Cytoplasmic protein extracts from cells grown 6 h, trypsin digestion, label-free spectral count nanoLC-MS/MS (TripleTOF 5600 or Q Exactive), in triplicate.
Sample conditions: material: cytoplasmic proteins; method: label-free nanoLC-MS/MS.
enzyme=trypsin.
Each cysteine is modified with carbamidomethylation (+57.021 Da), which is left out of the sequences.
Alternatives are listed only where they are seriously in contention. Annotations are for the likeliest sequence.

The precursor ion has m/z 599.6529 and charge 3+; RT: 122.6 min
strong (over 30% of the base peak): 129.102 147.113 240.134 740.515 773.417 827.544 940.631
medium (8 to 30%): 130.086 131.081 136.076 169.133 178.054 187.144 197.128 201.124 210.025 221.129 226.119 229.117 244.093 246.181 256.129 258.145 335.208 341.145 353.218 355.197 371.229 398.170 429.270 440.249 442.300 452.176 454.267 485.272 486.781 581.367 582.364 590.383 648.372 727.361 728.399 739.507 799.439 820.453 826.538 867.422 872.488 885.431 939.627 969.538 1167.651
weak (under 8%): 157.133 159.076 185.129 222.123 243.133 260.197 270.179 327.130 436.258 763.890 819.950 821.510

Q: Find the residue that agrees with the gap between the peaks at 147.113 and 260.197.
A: The gap comes to 113.084. The residue that fits is leucine or isoleucine (L/I), residue mass 113.084.

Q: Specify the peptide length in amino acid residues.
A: Peptide length = 17 residues.

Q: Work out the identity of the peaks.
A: y1 at 147.113; y2 at 260.197; y6 at 728.399; y7 at 799.439; y11 at 1167.651; y12^2+ at 648.372; y15^2+ at 819.950; b2 at 159.076; b9 at 885.431; y1-H2O at 129.102; y1-NH3 at 130.086; b9-H2O at 867.422; a2 at 131.081; imm(Y) at 136.076; y15^2+ M+1 at 820.453

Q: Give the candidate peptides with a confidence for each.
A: {"GTLDDKGPTIAAYYAIK": "99%"}

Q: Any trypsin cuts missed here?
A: Missed cleavage count: 1; located after K6.